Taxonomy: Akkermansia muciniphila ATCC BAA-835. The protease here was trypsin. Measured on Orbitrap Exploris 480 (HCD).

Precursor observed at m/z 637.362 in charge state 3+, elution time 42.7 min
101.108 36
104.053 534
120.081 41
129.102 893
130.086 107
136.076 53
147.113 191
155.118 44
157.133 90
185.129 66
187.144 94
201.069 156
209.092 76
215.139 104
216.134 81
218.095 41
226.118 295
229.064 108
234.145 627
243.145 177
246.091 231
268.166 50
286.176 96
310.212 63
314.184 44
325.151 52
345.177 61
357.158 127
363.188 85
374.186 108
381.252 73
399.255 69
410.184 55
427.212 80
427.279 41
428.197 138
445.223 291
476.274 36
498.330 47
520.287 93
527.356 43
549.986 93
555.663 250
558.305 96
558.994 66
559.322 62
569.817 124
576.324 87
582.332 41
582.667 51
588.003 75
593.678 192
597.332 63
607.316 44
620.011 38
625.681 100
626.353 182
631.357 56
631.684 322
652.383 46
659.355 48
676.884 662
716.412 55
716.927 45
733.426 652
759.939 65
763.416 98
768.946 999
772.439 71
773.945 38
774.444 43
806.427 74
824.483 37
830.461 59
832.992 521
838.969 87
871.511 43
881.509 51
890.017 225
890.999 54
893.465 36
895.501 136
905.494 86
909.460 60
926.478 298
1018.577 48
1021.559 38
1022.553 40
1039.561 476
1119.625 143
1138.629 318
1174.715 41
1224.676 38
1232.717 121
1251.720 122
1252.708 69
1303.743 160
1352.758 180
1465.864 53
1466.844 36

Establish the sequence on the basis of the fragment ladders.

Neutral mass 1909.064 Da (precursor m/z 637.362, 3+).

The y series goes from the C-terminus, and its starting value is water plus a proton (19.018):
y1 147.113: +128.095 = K
y2 234.145: +87.032 = S
y3 363.188: +129.043 = E
y4 476.274: +113.086 = L/I
y5 607.316: +131.042 = M
y6 763.416: +156.100 = R
y7 926.478: +163.062 = Y
y8 1039.561: +113.083 = L/I
y9 1138.629: +99.068 = V
y10 1251.720: +113.091 = L/I
y11 1352.758: +101.038 = T
Whole peptide (MH+) minus the last y ion: 557.31 = a gap of unknown composition

Here is the b series, read from the N-terminus and starting from a proton (1.007):
b2 246.091: +245.084 = maybe M + N; order not shown
b3 374.186: +128.095 = K
b4 445.223: +71.037 = A
b5 558.305: +113.082 = L/I
b6 659.355: +101.050 = T
b7 772.439: +113.084 = L/I
b8 871.511: +99.072 = V

Reading, N- to C-terminus: <245.084>KALTLVLYRMLESK (unresolved stretches are given as masses). Read L as L or I.

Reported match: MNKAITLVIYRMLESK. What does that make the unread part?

MN weighs 245.083, for the gap of 245.084.
Total: 1909.053 Da calculated, 1909.064 Da from the precursor.

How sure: 99%
Identified fragments:
768.95: y13^2+
129.10: y1-18
676.88: y11^2+
733.43: y12^2+
234.15: y2
104.05: immonium M
832.99: y14^2+
1039.56: y8
631.68: p-17^3+
1138.63: y9
926.48: y7
445.22: b4
555.66: y14^3+
246.09: b2
890.02: y15^2+
593.68: y15^3+
147.11: y1
1352.76: y11
243.15: int NK
428.20: b4-17
357.16: b3-17
569.82: y9^2+
1251.72: y10
374.19: b3
229.06: b2-17
130.09: y1-17
215.14: int IT
763.42: y6
558.31: b5
286.18: int AIT
187.14: int IT-28
520.29: y8^2+
157.13: int AI-28
838.97: b14^2+
363.19: y3
216.13: y2-18
427.21: b4-18
772.44: b7
185.13: int AI
759.94: y13-18^2+
345.18: y3-18
631.36: p-18^3+
136.08: immonium Y
881.51: y15-17^2+
268.17: int AIT-18
659.36: b6
652.38: b11^2+
607.32: y5
314.18: int NKA
871.51: b8
774.44: b13^2+
218.10: a2
1021.56: y8-18
824.48: y14-17^2+
101.11: immonium K
476.27: y4